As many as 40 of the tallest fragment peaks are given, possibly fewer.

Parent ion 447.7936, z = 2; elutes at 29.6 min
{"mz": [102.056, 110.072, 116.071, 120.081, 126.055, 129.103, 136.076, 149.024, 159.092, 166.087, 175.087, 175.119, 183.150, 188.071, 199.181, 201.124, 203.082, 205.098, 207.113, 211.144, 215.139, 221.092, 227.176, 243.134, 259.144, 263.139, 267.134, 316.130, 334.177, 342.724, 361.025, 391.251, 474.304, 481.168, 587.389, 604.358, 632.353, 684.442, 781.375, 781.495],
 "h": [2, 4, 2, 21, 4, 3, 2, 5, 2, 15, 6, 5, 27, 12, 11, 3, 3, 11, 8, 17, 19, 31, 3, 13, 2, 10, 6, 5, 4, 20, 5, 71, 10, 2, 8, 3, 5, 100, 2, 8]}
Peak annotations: y6 684.442, y7 2+ 391.251, a2 183.150, y6 2+ 342.724, b2 211.144, y4 474.304, y7 781.495, y5 587.389, y1 175.119, internal-LS 201.124
Peptide call: IPPLSVIR, probability 99%
Modified residues: none
Molecular formula: C42H75N11O10
Monoisotopic mass: 893.5698 Da
Bonds covered: 5 of 7

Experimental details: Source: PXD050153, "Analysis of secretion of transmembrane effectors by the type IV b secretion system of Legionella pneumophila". The origin of the sample is Legionella pneumophila. Protein digestion was performed with trypsin. The instrument in this experiment was Q Exactive; ions were fragmented by HCD.